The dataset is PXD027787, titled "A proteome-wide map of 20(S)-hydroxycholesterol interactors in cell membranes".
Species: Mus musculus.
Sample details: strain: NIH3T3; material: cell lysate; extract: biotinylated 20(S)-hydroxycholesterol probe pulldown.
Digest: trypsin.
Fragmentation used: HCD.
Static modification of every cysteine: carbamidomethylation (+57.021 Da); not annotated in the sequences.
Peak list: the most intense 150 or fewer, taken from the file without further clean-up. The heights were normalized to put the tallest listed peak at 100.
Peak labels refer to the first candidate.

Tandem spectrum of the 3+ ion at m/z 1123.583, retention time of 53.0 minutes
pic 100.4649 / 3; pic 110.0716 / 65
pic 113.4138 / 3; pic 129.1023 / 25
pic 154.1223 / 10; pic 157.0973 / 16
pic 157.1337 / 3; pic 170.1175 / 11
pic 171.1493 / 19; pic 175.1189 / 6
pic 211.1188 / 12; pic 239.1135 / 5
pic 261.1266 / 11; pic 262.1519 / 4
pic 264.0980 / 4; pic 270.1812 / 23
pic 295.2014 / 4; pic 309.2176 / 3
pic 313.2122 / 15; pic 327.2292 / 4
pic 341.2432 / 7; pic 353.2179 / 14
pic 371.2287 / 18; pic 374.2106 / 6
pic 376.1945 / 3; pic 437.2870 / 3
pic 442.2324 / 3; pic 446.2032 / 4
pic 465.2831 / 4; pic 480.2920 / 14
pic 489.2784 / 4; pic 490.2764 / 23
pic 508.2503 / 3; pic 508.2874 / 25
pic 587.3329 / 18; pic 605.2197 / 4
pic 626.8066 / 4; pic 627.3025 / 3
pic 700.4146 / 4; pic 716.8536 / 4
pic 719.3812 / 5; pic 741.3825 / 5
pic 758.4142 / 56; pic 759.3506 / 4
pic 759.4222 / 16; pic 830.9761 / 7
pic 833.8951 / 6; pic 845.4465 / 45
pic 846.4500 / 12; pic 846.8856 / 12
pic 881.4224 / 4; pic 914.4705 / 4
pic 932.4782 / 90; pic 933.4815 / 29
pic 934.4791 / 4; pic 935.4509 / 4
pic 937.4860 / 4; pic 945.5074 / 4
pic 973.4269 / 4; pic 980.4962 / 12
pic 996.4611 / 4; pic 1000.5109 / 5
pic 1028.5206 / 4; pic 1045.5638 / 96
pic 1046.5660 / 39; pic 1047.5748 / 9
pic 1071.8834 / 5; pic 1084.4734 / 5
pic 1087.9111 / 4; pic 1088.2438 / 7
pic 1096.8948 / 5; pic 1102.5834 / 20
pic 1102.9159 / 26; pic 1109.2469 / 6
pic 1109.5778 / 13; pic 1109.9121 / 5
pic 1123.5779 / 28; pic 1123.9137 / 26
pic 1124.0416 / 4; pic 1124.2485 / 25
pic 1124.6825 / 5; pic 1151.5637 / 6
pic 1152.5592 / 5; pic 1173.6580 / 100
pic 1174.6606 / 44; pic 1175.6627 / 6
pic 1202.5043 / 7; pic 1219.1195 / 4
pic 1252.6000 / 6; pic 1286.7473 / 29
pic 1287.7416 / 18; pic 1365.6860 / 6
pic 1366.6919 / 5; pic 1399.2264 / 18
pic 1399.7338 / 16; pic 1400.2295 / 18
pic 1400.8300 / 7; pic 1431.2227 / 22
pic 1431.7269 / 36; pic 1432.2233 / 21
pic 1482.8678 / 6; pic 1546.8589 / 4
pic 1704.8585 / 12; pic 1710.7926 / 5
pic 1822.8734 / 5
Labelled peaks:
y1	175.12
y2	262.15
y3	376.19
y4	489.28
y7	758.41
y8	845.45
y9	932.48
y10	1045.56
y11	1173.66
y11^2	587.33
y12	1286.75
y13^2	700.41
y14	1546.86
y26^2	1431.22
b1	157.10
b2	270.18
b3	371.23
b4	508.29
b6	719.38
b8	980.50
b10	1151.56
b11	1252.60
b11^2	626.81
b12	1365.69
b16	1822.87
b21^2	1219.12
y7-17	741.38
y9-18	914.47
y14-64	1482.87
y26-64^2	1399.23
b3-18	353.22
b4-18	490.28
b15-17^2	846.89
a1	129.10
a4	480.29
prec^3	1123.58
internal TH-28	211.12
internal TH	239.11
internal IM(ox)	261.13
internal IM(ox)L	374.21
H immonium	110.07
b11^2+i	627.30
y7+i	759.42
y8+i	846.45
y9+i	933.48
y9+2i	934.48
y10+i	1046.57
y10+2i	1047.57
prec^3+i	1123.91
prec^3+2i	1124.25
b10+i	1152.56
y11+i	1174.66
y11+2i	1175.66
y12+i	1287.74
b12+i	1366.69
y26-64^2+i	1399.73
y26-64^2+2i	1400.23
y26^2+i	1431.73
y26^2+2i	1432.22
Matches:
1. (carb)-IITHPNFNGNTLDNDIM(ox)LIKLSSPATLNSR (90%)
Modified residues: carbamylation on the N-terminus and oxidation on M17 | Chemical formula: C145H238N42O48S | Matched intensity: 80% | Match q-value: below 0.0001 | Protein match: Trypsin (P00761) | Residues: 78-107 | Species: Sus scrofa | Neutral mass: 3367.727 Da | Order taken from the database: P5-N6, F7-N8, G9-N10, D13-I16, P24-T26